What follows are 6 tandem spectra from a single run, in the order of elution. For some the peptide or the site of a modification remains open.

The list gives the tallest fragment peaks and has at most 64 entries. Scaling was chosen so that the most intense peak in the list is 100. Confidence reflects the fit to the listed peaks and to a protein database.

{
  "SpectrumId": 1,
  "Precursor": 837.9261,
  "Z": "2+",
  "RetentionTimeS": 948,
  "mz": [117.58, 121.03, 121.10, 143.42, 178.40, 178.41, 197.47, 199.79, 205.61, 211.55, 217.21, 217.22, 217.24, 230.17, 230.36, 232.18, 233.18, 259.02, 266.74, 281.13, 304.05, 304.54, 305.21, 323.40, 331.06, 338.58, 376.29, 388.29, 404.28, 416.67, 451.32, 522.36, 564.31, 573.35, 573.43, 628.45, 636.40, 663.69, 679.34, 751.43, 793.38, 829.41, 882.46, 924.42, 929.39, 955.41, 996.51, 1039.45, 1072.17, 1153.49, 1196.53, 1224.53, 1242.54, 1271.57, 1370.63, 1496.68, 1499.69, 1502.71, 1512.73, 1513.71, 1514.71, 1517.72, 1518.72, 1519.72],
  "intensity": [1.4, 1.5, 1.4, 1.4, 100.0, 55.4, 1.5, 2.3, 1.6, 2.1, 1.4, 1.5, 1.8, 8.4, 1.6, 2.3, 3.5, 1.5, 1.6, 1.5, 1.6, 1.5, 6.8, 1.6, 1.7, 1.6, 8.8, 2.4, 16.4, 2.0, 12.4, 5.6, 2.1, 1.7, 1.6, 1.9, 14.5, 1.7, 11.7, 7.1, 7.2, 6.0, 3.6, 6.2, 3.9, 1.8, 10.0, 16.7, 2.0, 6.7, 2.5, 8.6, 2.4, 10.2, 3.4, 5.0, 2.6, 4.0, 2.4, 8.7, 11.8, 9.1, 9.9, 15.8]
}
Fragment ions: 451.32 y1 | 522.36 y2 | 636.40 y3 | 751.43 y4 | 882.46 y5 | 996.51 y6 | 1271.57 y8 | 404.28 b1 | 564.31 b2 | 679.34 b3 | 793.38 b4 | 924.42 b5 | 1039.45 b6 | 1153.49 b7 | 1224.53 b8 | 376.29 a1 | 1196.53 a8 | 829.41 precursor-NH3++ | 305.21 intact tag
Candidate peptides:
- (+304.21)-VC(+57.02)DNMDNAK(+304.21)	0.99

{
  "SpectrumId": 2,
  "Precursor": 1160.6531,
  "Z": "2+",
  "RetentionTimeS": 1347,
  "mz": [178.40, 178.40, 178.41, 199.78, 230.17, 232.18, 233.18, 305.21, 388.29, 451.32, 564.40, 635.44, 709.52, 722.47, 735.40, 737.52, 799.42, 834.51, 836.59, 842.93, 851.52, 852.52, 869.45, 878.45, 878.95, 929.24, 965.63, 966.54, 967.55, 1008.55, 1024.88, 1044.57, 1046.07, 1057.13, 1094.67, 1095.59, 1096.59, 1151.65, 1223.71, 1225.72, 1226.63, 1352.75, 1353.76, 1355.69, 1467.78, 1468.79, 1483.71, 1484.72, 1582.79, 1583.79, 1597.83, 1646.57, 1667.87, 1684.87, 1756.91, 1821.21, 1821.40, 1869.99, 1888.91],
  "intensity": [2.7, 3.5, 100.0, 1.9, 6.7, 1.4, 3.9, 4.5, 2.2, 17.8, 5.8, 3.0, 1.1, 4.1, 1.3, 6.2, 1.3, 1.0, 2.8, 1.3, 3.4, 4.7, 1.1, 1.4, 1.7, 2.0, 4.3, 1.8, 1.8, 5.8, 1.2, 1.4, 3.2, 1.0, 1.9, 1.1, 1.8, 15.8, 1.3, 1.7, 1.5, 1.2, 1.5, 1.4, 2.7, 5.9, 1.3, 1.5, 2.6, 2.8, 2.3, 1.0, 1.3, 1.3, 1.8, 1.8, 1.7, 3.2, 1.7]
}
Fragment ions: 451.32 y1 | 564.40 y2 | 635.44 y3 | 722.47 y4 | 851.52 y5 | 966.54 y6 | 1095.59 y7 | 737.52 b1 | 836.59 b2 | 965.63 b3 | 1094.67 b4 | 1223.71 b5 | 1352.75 b6 | 1467.78 b7 | 709.52 a1 | 305.21 intact tag | 852.52 y5 isotope | 967.55 y6 isotope | 1096.59 y7 isotope | 1353.76 b6 isotope | 1468.79 b7 isotope
Candidate peptides:
- (+304.21)-K(+304.21)VEEEEDESALK(+304.21) isolated at M+2	0.99

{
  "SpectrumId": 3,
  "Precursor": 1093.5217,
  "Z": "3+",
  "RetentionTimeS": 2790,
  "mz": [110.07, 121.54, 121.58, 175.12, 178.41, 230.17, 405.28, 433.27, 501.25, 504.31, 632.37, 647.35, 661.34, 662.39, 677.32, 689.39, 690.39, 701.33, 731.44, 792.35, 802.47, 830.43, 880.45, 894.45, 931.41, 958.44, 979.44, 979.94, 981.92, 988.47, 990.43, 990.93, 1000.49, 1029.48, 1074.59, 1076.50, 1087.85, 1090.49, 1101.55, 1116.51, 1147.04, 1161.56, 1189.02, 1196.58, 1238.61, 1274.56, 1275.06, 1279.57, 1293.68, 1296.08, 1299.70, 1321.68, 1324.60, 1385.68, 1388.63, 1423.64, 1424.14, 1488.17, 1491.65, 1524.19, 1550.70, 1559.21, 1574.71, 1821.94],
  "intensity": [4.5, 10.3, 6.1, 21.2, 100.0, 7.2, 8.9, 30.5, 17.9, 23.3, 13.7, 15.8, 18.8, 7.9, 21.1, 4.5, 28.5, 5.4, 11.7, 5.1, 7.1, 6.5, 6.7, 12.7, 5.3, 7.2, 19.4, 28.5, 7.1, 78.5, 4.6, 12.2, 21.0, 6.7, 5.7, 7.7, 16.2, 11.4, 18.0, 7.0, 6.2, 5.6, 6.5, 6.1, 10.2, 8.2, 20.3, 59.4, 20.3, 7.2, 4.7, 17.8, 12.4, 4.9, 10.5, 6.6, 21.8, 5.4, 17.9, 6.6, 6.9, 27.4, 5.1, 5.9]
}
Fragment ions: 175.12 y1 | 501.25 y3 | 701.33 y5 | 958.44 y7 | 1029.48 y8 | 1116.51 y9 | 1279.57 y10 | 990.43 y17++ | 1274.56 y25++ | 1423.64 y28++ | 433.27 b1 | 504.31 b2 | 632.37 b3 | 731.44 b4 | 802.47 b5 | 1074.59 b9 | 1299.70 b12 | 981.92 y17-NH3++ | 405.28 a1 | 1087.85 precursor-NH3+++ | 1275.06 y25++ isotope
Candidate peptides:
- (+304.21)-QAQVATGGGPGAPPGSQPDYSAAWAEYYR + a sodium ion in place of a proton (+21.982 Da) (site open)	0.90

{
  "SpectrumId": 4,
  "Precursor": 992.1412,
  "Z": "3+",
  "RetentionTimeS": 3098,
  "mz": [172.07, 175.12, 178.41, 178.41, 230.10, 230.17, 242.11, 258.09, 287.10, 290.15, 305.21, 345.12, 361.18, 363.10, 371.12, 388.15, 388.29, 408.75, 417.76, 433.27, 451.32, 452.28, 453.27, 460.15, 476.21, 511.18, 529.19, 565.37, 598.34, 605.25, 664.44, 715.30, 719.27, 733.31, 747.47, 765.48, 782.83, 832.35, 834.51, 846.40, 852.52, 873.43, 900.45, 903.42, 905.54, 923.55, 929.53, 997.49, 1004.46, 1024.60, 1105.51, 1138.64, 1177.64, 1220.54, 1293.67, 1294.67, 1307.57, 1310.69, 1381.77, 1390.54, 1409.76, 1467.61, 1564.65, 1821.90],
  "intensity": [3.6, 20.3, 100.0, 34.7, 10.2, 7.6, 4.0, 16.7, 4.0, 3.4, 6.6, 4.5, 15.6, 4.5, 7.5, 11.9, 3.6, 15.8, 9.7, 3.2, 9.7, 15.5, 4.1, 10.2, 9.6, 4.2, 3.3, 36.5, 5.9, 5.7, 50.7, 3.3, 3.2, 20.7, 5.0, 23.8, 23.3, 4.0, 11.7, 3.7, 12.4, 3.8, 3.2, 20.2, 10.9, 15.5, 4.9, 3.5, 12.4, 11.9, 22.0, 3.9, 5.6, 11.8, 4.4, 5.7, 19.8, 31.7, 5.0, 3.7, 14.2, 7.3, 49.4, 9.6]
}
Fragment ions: 175.12 y1 | 290.15 y2 | 361.18 y3 | 476.21 y4 | 605.25 y5 | 733.31 y6 | 846.40 y7 | 903.42 y8 | 1004.46 y9 | 1105.51 y10 | 1220.54 y11 | 1307.57 y12 | 1467.61 y13 | 1564.65 y14 | 782.83 y14++ | 452.28 b1 | 565.37 b2 | 664.44 b3 | 765.48 b4 | 852.52 b5 | 923.55 b6 | 1024.60 b7 | 1138.64 b8 | 1310.69 b10 | 1409.76 b11 | 230.10 y4-NH3++ | 715.30 y6-H2O | 747.47 b4-H2O | 834.51 b5-H2O | 905.54 b6-H2O | 1293.67 b10-NH3 | 1381.77 a11 | 172.07 int. NG | 258.09 int. PC(+57.02) | 287.10 int. NGD | 345.12 int. PC(+57.02)S | 363.10 int. C(+57.02)SD | 388.15 int. TNGD | 460.15 int. PC(+57.02)SD | 305.21 intact tag | 1294.67 b10-NH3 isotope
Candidate peptides:
- (+304.21)-FLVTSATNGDVPC(+57.02)SDTTGIQEDADR isolated at M+1	0.99

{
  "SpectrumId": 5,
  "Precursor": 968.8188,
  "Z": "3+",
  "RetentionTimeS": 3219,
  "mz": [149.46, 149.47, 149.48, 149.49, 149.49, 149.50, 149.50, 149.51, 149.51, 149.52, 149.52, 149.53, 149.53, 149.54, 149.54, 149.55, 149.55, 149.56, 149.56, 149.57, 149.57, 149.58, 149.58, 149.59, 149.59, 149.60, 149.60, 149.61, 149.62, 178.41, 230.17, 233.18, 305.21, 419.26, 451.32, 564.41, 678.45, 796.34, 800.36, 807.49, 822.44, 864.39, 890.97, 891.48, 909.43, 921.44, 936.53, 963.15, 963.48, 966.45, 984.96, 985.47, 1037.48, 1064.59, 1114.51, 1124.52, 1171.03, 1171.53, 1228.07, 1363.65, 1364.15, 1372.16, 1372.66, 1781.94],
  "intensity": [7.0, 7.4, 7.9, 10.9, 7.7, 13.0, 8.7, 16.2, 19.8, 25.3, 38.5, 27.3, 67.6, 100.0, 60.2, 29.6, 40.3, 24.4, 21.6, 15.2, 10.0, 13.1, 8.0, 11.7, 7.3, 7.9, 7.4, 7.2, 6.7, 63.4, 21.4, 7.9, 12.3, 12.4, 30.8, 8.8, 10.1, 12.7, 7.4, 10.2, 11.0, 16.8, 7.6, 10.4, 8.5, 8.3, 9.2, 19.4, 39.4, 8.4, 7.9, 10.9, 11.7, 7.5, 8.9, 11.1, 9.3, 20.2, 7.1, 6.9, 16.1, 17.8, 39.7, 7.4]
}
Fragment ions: 451.32 y1 | 564.41 y2 | 678.45 y3 | 807.49 y4 | 936.53 y5 | 1064.59 y6 | 890.97 y12++ | 419.26 b1 | 796.34 b4 | 909.43 b5 | 966.45 b6 | 1037.48 b7 | 1124.52 b8 | 963.15 precursor-NH3+++ | 305.21 intact tag | 891.48 y12++ isotope | 963.48 precursor-NH3+++ isotope
Candidate peptides:
- (+304.21)-NC(+57.02)GC(+57.02)LGASPNLEQLQEENLK(+304.21) plus a sodium ion in place of a proton (+21.982 Da), site not determined	0.40

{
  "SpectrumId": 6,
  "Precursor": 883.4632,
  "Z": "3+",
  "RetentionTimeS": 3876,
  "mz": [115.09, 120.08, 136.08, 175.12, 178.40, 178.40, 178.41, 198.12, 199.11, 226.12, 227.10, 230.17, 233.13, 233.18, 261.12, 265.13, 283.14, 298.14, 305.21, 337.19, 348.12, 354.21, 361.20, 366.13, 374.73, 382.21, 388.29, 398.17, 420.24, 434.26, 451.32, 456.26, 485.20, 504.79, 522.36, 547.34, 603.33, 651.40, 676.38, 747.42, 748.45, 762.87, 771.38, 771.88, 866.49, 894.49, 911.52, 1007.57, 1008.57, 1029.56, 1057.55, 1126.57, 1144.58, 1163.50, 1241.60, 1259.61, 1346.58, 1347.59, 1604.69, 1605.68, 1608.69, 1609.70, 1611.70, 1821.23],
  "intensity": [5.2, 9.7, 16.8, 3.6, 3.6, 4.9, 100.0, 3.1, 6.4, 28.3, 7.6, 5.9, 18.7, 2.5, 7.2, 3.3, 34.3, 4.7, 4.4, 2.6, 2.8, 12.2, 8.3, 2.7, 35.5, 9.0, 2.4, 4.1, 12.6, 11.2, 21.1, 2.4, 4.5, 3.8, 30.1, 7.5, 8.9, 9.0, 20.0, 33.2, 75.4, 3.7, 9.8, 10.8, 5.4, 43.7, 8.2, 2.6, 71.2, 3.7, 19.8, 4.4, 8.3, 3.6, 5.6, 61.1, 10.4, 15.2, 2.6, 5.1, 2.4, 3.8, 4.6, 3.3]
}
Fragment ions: 451.32 y1 | 522.36 y2 | 651.40 y3 | 748.45 y4 | 374.73 y4++ | 911.52 y5 | 456.26 y5++ | 1008.57 y6 | 504.79 y6++ | 434.26 b1 | 547.34 b2 | 676.38 b3 | 747.42 b4 | 894.49 b5 | 1057.55 b6 | 1144.58 b7 | 1259.61 b8 | 1126.57 b7-H2O | 1241.60 b8-H2O | 866.49 a5 | 1029.56 a6 | 198.12 int. PQ-CO | 199.11 int. PE-CO | 226.12 int. PQ | 227.10 int. PE | 233.13 int. PY-CO | 261.12 int. PY | 283.14 int. PQG | 298.14 int. PEA | 348.12 int. YSD-H2O | 366.13 int. YSD | 382.21 int. PQGV | 398.17 int. DPQG | 120.08 F immonium | 136.08 Y immonium | 305.21 intact tag
Candidate peptides:
- (+304.21)-ELEAFYSDPQGVPYPEAK(+304.21)	0.99

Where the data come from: Origin (species): Homo sapiens. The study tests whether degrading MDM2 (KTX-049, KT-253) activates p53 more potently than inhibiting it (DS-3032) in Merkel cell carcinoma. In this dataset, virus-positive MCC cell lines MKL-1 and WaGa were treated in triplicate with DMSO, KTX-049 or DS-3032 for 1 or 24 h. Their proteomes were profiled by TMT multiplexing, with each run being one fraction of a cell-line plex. The peptides result from digestion with trypsin. These are HCD spectra acquired on Orbitrap Fusion Lumos.